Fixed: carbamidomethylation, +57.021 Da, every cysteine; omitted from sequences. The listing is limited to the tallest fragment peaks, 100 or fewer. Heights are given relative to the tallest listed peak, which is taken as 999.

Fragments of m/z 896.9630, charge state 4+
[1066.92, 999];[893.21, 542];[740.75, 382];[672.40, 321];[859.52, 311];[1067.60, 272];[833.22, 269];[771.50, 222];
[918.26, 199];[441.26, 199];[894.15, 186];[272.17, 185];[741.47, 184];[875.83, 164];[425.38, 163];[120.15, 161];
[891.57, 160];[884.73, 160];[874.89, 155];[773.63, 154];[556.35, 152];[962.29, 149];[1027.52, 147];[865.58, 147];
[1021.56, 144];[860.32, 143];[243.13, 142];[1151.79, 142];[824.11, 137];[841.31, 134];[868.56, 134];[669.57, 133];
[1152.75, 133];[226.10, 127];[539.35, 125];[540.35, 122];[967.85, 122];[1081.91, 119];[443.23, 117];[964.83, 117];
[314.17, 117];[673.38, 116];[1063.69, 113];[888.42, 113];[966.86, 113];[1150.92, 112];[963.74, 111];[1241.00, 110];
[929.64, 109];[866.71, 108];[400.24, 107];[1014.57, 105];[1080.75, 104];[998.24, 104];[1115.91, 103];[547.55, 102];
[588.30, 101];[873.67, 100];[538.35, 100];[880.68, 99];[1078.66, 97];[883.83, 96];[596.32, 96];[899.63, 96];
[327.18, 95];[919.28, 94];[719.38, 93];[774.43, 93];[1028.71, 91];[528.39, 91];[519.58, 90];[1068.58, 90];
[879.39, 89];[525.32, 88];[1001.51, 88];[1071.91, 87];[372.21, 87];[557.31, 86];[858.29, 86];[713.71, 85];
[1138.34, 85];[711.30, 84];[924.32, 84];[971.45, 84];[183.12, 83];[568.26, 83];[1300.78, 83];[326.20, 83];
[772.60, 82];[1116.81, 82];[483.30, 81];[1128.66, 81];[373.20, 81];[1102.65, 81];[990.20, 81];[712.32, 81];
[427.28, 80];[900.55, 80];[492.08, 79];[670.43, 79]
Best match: LETVLIPSAAVVATGGSSFPQSGTDATQQVGSQQPR
Confidence: fairly confident, 90%
Mods: none
Formula: C153H250N44O55
Theoretical neutral mass: 3583.8118 Da
Mass error: +3.1 ppm
Protein: Omega secalin, putative (TGME49_231960, S8EZU9)
Residues: 539-574
Observed mass: 3583.823 Da
What each peak is:
m/z 272.17: y2+
m/z 400.24: y3+
m/z 672.40: y6+
m/z 771.50: y7+
m/z 899.63: y8+
m/z 1027.52: y9+
m/z 1128.66: y10+
m/z 243.13: b2+
m/z 443.23: b4+
m/z 556.35: b5+
m/z 740.75: b16++
m/z 326.20: b3-H2O+
m/z 538.35: b5-H2O+
m/z 528.39: y4+ or a5+
m/z 120.15: imm(F)
m/z 673.38: y6+ 13C
m/z 772.60: y7+ 13C
m/z 1028.71: y9+ 13C

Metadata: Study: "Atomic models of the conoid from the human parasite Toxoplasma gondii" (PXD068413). Sample: Toxoplasma gondii. Protease used: trypsin. Tandem mass spectra were obtained on Orbitrap Eclipse. MS2 resolution: low (0.5 m/z tolerance).